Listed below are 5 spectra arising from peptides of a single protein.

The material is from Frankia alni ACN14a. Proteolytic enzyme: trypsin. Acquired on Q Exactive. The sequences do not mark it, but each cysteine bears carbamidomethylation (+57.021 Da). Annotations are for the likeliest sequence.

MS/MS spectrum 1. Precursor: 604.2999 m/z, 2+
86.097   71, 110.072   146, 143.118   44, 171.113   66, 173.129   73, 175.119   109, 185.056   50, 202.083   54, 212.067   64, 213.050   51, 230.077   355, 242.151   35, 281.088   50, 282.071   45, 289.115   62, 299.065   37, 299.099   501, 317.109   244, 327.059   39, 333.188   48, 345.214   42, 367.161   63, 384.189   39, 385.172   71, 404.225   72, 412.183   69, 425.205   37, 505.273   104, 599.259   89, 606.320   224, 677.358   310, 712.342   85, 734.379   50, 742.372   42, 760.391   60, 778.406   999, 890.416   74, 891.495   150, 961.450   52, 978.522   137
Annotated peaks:
mz,ion
175.119,y1 +R
333.188,y3 +SA
404.225,y4 +A
505.273,y5 +T
606.320,y6 +T
677.358,y7 +A
778.406,y8 +T
891.495,y9 +I
978.522,y10 +S
230.077,b2 +DN
317.109,b3 +S
760.391,y8-H2O
212.067,b2-H2O
213.050,b2-NH3
299.099,b3-H2O
412.183,b4-H2O
202.083,a2
289.115,a3
86.097,imm(L/I)
Call: DNSITATTASAR
Probability correct: 0.99
Probable co-eluting peptide: ARGFTQNDAHIYCTR, charge 3, m/z 603.95; its peaks: y4 599.259, y5 712.342, b8 890.416, b9 961.450

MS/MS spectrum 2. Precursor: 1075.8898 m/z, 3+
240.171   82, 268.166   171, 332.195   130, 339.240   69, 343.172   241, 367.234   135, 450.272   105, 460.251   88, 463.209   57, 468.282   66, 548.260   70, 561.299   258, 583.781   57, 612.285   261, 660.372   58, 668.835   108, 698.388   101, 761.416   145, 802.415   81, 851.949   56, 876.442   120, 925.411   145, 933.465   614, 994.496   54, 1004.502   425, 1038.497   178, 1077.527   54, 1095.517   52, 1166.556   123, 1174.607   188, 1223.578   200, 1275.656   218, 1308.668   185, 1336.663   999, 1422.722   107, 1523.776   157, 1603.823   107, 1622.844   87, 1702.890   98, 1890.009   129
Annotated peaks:
mz,ion
332.195,y3 +GQK
460.251,y4 +Q
561.299,y5 +T
660.372,y6 +V
761.416,y7 +T
876.442,y8 +D
933.465,y9 +G
1004.502,y10 +A
1174.607,y12 +VA
1275.656,y13 +T
1422.722,y14 +F
1523.776,y15 +T
1622.844,y16 +V
1890.009,y19 +PGI
343.172,b3 +RAD
925.411,b9
463.209,b9++
1038.497,b10 +I
1095.517,b11 +G
548.260,b11++
1166.556,b12 +A
583.781,b12++
1223.578,b13 +G
1336.663,b14 +L
668.835,b14++
1603.823,b17 +PGI
802.415,b17++
1702.890,b18 +V
851.949,b18++
1308.668,a14
268.166,internal GLP
367.234,internal PGIV
468.282,internal PGIVT
Call: RADPGDANQIGAGLPGIVTFTVAAGDTVTQGQK
Probability correct: 0.99

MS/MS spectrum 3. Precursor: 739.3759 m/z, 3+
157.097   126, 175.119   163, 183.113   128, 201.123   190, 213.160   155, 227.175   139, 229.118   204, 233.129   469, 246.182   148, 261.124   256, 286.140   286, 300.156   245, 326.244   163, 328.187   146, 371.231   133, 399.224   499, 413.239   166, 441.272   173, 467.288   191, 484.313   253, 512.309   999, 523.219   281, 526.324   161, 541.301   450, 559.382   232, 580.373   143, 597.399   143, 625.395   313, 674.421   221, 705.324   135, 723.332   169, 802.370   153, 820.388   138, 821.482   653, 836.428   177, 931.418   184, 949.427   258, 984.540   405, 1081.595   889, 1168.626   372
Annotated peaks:
mz,ion
246.182,y2 +VK
559.382,y5 +SLL
821.482,y7 +FD
984.540,y8 +Y
1081.595,y9 +P
541.301,y9++
1168.626,y10 +S
229.118,b2 +LD
286.140,b3 +G
820.388,b9
949.427,b10 +E
802.370,b9-H2O
931.418,b10-H2O
201.123,a2
213.160,internal LV
227.175,internal LL
233.129,internal PY-CO
261.124,internal PY
300.156,internal AEV
326.244,internal LLV
523.219,internal PYFD
723.332,internal PYFDSL
Call: LDGATYAGAEVSPYFDSLLVK
Probability correct: 0.99

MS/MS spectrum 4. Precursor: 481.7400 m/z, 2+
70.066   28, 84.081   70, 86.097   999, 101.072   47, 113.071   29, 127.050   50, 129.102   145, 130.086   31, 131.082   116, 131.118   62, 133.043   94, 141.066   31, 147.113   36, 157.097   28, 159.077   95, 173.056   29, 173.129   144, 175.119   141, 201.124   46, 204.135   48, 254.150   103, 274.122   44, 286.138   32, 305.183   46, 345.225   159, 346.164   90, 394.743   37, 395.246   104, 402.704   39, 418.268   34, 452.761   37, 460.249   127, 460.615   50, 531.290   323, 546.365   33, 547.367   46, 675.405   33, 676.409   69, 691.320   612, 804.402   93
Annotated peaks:
mz,ion
175.119,y1 +R
345.225,y3 +AV
460.249,y4 +D
531.290,y5 +A
691.320,y6 +C
346.164,y6++
804.402,y7 +I
402.704,y7++
159.077,b2 +AS
141.066,b2-H2O
254.150,b3-H2O
131.082,a2
173.129,internal SI-CO
201.124,internal SI
274.122,internal IC
86.097,imm(L/I)
133.043,imm(C(cam))
Call: ASICADAVR
Probability correct: 0.99
Probable co-eluting peptide: GDLEKLTGK, charge 2, m/z 480.77; its peaks: y1 147.113, b2 173.056, y2 204.135, b3 286.138, y3 305.183, y4 418.268, y5 546.365, y6 675.405

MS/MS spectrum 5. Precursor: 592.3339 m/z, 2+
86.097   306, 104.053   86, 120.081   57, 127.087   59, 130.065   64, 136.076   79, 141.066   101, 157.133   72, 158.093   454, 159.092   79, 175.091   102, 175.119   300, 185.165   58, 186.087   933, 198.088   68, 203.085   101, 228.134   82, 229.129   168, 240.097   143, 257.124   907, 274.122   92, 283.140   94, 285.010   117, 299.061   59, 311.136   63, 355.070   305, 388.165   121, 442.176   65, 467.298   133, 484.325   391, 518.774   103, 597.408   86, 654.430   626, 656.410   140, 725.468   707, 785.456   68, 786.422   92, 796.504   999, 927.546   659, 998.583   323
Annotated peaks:
mz,ion
175.119,y1 +R
484.325,y4 +PVL
597.408,y5 +L
654.430,y6 +G
725.468,y7 +A
796.504,y8 +A
927.546,y9 +M
998.583,y10 +A
186.087,b2 +NA
257.124,b3 +A
388.165,b4 +M
467.298,y4-NH3
240.097,b3-NH3
442.176,b5-NH3
158.093,a2
229.129,a3
175.091,internal AM-CO
203.085,internal AM
274.122,internal AAM
86.097,imm(L/I)
104.053,imm(M)
Call: NAAMAAGLPVLR
Probability correct: 0.99

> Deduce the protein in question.
Pyruvate carboxylase (FRAAL0680, Q0RSV0).

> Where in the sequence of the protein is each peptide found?
NAAMAAGLPVLR (131-142), ASICADAVR (262-270), LDGATYAGAEVSPYFDSLLVK (380-400), DNSITATTASAR (1085-1096), RADPGDANQIGAGLPGIVTFTVAAGDTVTQGQK (1097-1129).

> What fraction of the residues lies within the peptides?
87/1172 residues (7%).